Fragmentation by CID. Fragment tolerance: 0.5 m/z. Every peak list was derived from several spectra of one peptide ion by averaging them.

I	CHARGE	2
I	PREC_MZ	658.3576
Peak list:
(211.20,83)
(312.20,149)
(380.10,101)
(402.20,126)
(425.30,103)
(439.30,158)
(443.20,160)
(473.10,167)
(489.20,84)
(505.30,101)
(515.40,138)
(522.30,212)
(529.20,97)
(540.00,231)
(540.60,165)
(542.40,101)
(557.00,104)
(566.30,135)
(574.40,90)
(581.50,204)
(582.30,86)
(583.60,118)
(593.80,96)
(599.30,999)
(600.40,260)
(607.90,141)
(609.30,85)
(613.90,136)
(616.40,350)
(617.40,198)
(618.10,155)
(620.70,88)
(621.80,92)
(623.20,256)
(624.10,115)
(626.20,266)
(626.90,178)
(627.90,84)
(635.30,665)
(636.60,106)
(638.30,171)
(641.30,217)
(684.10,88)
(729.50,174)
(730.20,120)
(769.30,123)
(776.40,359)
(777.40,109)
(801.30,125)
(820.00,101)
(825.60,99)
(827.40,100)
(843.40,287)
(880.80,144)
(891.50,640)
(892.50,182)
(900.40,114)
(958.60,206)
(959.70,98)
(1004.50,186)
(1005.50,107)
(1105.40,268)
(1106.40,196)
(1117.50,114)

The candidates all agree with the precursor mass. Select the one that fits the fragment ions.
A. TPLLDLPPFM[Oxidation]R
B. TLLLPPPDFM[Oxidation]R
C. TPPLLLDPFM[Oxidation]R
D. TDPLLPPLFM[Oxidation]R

Selected: A, TPLLDLPPFM[Oxidation]R.

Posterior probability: 99%
Peak identities: {"y(4)": 566.30, "y(6)": 776.40, "y(7)": 891.50, "y(8)": 1004.50, "y(9)": 1117.50, "y(10)++": 607.90, "b(3)": 312.20, "b(4)": 425.30, "b(5)-H2O": 522.30, "b(6)-H2O": 635.30, "y(6) iso1": 777.40, "y(7) iso1": 892.50, "y(8) iso1": 1005.50}